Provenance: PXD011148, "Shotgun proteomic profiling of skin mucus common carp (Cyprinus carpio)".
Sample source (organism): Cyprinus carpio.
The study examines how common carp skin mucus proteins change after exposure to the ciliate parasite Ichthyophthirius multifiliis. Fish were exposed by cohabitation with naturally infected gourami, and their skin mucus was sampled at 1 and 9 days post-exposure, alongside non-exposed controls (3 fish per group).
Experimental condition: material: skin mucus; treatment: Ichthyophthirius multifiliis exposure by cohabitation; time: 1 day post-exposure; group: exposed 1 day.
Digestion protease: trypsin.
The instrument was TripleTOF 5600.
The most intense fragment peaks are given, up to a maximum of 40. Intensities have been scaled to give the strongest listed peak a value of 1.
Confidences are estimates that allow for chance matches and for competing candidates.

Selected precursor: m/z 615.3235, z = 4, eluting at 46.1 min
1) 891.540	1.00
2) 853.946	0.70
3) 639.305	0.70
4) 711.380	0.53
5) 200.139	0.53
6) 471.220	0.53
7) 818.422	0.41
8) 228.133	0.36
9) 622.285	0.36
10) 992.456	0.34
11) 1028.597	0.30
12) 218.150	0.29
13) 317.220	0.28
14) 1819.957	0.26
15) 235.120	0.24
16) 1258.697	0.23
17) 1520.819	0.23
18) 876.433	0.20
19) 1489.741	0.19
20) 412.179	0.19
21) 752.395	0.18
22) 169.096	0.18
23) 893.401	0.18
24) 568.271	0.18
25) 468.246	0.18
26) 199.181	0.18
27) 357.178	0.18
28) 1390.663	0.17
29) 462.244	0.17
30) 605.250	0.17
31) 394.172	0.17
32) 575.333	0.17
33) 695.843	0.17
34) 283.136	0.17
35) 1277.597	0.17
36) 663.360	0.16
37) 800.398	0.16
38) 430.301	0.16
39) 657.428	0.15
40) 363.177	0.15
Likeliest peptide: NIENPAIADVYTEHPHQVIVAK [confident]
Molecular formula: C110H172N30O34; Theoretical neutral mass: 2457.2652 Da; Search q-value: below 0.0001; Neutral mass: 2457.265 Da; Stretches of unproven order: N1-I2, T12-E13, P15-H16, Q17-V18, A21-K22
Annotation:
| m/z | ion |
|---|---|
| 218.150 | y2 +AK |
| 317.220 | y3 +V |
| 430.301 | y4 +I |
| 657.428 | y6 +QV |
| 891.540 | y8 +PH |
| 1028.597 | y9 +H |
| 1258.697 | y11 +TE |
| 711.380 | y12(2+) +Y |
| 1520.819 | y13 +V |
| 818.422 | y14(2+) +D |
| 853.946 | y15(2+) +A |
| 1819.957 | y16 +I |
| 663.360 | y18(3+) +PA |
| 228.133 | b2 +NI |
| 357.178 | b3 +E |
| 471.220 | b4 +N |
| 568.271 | b5 +P |
| 639.305 | b6 +A |
| 752.395 | b7 +I |
| 622.285 | b6-NH3 |
| 200.139 | a2 |
| 169.096 | internal PA |
| 235.120 | internal HP |
| 363.177 | internal PHQ |
| 412.179 | internal ENPA |
| 462.244 | internal PHQV |
| 468.246 | internal PAIAD |
| 575.333 | internal PHQVI |